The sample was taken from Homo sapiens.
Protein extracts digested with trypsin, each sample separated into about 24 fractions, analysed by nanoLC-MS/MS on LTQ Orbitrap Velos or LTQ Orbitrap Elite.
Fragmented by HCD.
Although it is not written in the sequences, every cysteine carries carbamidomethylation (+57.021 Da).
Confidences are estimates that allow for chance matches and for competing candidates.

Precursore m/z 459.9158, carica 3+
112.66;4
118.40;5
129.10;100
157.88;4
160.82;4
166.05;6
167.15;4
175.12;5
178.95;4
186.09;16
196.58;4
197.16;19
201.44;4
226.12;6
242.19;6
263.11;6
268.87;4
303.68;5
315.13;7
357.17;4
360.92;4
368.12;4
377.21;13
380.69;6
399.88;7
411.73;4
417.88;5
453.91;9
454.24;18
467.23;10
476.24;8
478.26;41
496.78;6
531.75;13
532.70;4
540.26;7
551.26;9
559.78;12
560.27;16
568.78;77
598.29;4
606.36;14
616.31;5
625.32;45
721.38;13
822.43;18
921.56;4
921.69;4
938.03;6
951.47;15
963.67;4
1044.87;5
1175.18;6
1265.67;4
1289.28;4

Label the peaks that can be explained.
175.12: y1+ +R | 377.21: y3+ +TT | 478.26: y4+ +T | 606.36: y5+ +K | 303.68: y5++ | 721.38: y6+ +D | 822.43: y7+ +T | 951.47: y8+ +E | 476.24: y8++ | 540.26: y9++ +Q | 568.78: y10++ +G | 625.32: y11++ +I | 242.19: b2+ +KI | 467.23: y8-H2O++ | 531.75: y9-NH3++ | 559.78: y10-H2O++ | 560.27: y10-NH3++ | 616.31: y11-H2O++ | 453.91: precursor-H2O+++ | 454.24: precursor-NH3+++ | 186.09: int GQ

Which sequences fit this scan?
1) KIGQETDKTTTR [very high, 99%]

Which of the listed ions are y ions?
y1, y3, y4, y5, y6, y7, y8, y9, y10 and y11.

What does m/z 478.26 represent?
m/z 478.26 corresponds to y4+, i.e. the last 4 residues (TTTR), charge 1+.